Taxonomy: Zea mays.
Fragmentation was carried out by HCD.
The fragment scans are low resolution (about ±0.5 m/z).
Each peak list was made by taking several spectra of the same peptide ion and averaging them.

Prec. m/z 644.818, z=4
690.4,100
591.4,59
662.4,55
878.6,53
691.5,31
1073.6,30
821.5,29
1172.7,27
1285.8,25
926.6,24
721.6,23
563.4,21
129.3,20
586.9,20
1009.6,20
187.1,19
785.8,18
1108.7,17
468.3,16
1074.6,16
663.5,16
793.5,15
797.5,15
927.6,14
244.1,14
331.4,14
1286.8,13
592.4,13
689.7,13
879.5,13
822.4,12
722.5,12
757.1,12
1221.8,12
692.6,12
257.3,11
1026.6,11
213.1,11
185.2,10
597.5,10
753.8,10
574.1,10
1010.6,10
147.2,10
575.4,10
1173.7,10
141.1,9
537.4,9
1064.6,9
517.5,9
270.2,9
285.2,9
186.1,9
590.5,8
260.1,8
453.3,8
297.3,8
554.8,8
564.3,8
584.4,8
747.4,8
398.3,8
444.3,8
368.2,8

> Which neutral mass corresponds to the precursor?
Mass (neutral) 2575.243 Da, computed as (m/z − 1.00728) × 4.

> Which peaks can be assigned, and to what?
147.2 y1+
331.4 y3+
468.3 y4+
597.5 y5+
797.5 y7+
926.6 y8+
1073.6 y9+
537.4 y9++
1172.7 y10+
586.9 y10++
1285.8 y11+
721.6 y13++
757.1 y14++
785.8 y15++
878.6 y17++
444.3 b4+
591.4 b5+
690.4 b6+
821.5 b7+
1064.6 b10+
793.5 a7+
662.4 a6+ or y19+++
592.4 b5+ M+1
691.5 b6+ M+1
822.4 b7+ M+1
927.6 y8+ M+1
1074.6 y9+ M+1
1173.7 y10+ M+1
1286.8 y11+ M+1

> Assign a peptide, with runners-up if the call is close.
DRDGFVMGEGAGVLVM[+15.9949]ESLEHAIK
Est. probability: 99%
Runners-up: none

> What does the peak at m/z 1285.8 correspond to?
m/z 1285.8 is assigned as y11+, that is, the last 11 residues (LVMESLEHAIK), charge 1+.

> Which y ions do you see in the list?
y1, y3, y4, y5, y7, y8, y9, y10, y11, y13, y14, y15 and y17.

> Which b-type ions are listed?
b4, b5, b6, b7 and b10.

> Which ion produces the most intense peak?
The ion b6+ gives the peak at m/z 690.4; it corresponds to the first 6 residues (DRDGFV), charge 1+.